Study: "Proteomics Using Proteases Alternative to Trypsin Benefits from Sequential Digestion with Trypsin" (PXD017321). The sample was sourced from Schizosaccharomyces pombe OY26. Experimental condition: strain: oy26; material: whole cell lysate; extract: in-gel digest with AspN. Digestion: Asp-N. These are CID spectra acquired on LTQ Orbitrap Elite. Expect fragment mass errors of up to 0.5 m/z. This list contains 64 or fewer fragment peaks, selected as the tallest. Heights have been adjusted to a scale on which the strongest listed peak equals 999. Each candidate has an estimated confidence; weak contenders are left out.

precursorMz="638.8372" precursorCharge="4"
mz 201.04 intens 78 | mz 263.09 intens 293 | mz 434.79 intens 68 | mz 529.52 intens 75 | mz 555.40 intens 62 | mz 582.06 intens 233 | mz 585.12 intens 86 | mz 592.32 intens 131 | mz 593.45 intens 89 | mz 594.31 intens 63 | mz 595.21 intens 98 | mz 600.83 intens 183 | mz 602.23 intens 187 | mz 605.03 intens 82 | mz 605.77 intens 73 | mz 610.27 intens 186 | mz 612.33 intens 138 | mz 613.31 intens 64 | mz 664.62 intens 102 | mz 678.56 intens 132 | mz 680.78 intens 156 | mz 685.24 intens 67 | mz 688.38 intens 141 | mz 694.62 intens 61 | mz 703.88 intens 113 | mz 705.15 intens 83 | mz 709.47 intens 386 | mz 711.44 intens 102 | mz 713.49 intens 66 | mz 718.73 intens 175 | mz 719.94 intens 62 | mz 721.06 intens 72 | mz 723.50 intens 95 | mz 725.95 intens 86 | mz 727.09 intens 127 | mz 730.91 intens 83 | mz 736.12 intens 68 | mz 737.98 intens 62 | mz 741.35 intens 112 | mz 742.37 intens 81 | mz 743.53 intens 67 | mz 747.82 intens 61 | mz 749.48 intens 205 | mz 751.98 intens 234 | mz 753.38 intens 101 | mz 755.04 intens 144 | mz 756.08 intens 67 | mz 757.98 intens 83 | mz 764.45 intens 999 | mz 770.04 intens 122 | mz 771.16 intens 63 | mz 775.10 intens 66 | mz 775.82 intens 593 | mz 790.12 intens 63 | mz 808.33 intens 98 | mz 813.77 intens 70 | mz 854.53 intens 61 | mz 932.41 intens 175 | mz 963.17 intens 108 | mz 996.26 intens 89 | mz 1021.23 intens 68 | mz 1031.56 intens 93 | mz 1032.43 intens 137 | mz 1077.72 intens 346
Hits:
* DIAKAEC[Carbamidomethyl]ARLAKEQNLEVIHPF 0.99
Mods: carbamidomethylation on C7 | Theoretical neutral mass: 2551.3217 Da | Precursor error: -0.8 ppm | Matched intensity: 39% | Bond coverage: 10 of 21 | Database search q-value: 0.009 | From protein: Threonine dehydratase, mitochondrial (SPBC1677.03c, O94634) | Location: 218-239 | Species: Schizosaccharomyces pombe | Precursor neutral mass: 2551.320 Da | Stretches of unproven order: D1-I2, A5-E6, C7-K12, E13-N15, I19-H20, P21-F22
Marked peaks: y2 (263.09) | b6-H2O (610.27) | y5 (612.33) | b12++ (664.62) | b18+++ (680.78) | y18+++ (709.47) | y6 (741.35) | y19+++ (751.98) | b20+++ (764.45) | y20+++ (775.82) | y7 (854.53) | y16++ (963.17)